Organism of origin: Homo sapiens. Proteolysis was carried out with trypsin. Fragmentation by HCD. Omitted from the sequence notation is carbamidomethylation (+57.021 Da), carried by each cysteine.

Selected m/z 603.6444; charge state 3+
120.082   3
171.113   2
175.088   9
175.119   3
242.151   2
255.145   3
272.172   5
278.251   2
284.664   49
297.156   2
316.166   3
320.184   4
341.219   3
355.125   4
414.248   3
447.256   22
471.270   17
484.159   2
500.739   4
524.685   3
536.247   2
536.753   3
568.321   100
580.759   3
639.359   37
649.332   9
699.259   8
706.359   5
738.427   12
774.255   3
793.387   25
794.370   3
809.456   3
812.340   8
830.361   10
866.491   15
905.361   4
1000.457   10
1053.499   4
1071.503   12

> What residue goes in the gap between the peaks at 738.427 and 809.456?
The residue mass of alanine (A) is 71.037, which matches the gap of 71.029.

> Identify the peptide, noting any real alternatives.
EAGDEQSLLGAVAPGAAPR (99%)

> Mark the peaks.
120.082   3 [unknown]
171.113   2 [int. LG]
175.088   9 [unknown]
175.119   3 [y1]
242.151   2 [int. LGA]
255.145   3 [y2-NH3]
272.172   5 [y2]
278.251   2 [unknown]
284.664   49 [y6 2+]
297.156   2 [int. APGA]
316.166   3 [unknown]
320.184   4 [y7 2+]
341.219   3 [int. LGAV]
355.125   4 [b4-H2O]
414.248   3 [y4]
447.256   22 [unknown]
471.270   17 [y5]
484.159   2 [unknown]
500.739   4 [unknown]
524.685   3 [unknown]
536.247   2 [unknown]
536.753   3 [unknown]
568.321   100 [y6]
580.759   3 [unknown]
639.359   37 [y7]
649.332   9 [unknown]
699.259   8 [b7-H2O]
706.359   5 [unknown]
738.427   12 [y8]
774.255   3 [unknown]
793.387   25 [unknown]
794.370   3 [unknown]
809.456   3 [y9]
812.340   8 [b8-H2O]
830.361   10 [b8]
866.491   15 [y10]
905.361   4 [unknown]
1000.457   10 [b10]
1053.499   4 [b11-H2O]
1071.503   12 [b11]

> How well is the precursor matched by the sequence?
The calculated value is m/z 603.6428, and the resulting error is +2.7 ppm.